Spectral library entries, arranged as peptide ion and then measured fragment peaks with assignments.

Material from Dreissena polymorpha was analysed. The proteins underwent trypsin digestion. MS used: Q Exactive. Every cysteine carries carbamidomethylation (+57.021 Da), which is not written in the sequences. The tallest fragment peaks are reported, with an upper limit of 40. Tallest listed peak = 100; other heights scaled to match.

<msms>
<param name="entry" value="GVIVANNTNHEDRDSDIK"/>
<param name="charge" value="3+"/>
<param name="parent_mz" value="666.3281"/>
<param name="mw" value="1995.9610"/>
<mz>147.11 157.10 175.12 185.16 212.90 213.16 225.16 228.13 229.09 242.19 260.20 270.18 355.07 359.03 462.26 474.19 649.76 676.76 685.27 722.33 726.29 733.39 734.81 770.83 779.35 791.34 797.35 805.86 806.36 814.86 848.40 855.88 864.40 920.94 977.45 1114.50 1228.56 1298.50 1369.54 1468.60</mz>
<intensity>43 37 11 49 26 22 23 7 11 11 100 85 7 33 19 6 16 15 42 11 11 9 31 10 40 22 6 15 38 82 12 21 55 23 17 21 15 15 31 15</intensity>
<label>"y1" "b2" "" "int VI-CO" "" "int VI" "" "" "int NN" "a3" "y2" "b3" "" "" "y4" "int DRDS" "" "" "" "y12 2+" "" "y6" "" "y13-NH3 2+" "y13 2+" "" "" "y14-H2O 2+" "y14-NH3 2+" "y14 2+" "y7" "y15-NH3 2+" "y15 2+" "y16 2+" "y8" "" "y10" "" "" ""</label>
</msms>
Assignment confidence: 99%

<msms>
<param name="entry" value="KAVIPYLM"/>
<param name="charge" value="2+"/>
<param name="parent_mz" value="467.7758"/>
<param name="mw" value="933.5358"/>
<mz>70.07 72.08 84.08 86.10 104.05 120.08 129.10 133.03 136.08 150.06 165.10 175.12 197.16 233.13 249.16 261.12 263.14 281.20 299.21 374.21 384.30 412.29 448.26 509.35 538.29 559.32 644.41 672.41 785.48</mz>
<intensity>17 9 28 100 21 12 12 16 20 47 2 7 2 9 3 20 13 3 6 9 7 24 7 8 3 7 8 25 2</intensity>
<label>"immonium P" "immonium V" "immonium K-NH3" "immonium L/I" "immonium M" "" "" "" "immonium Y" "y1" "" "" "" "int PY-CO" "" "int PY" "y2" "b3-H2O" "b3" "int IPY" "a4" "b4" "" "b5" "" "" "a6" "b6" "b7"</label>
</msms>
Assignment confidence: 99%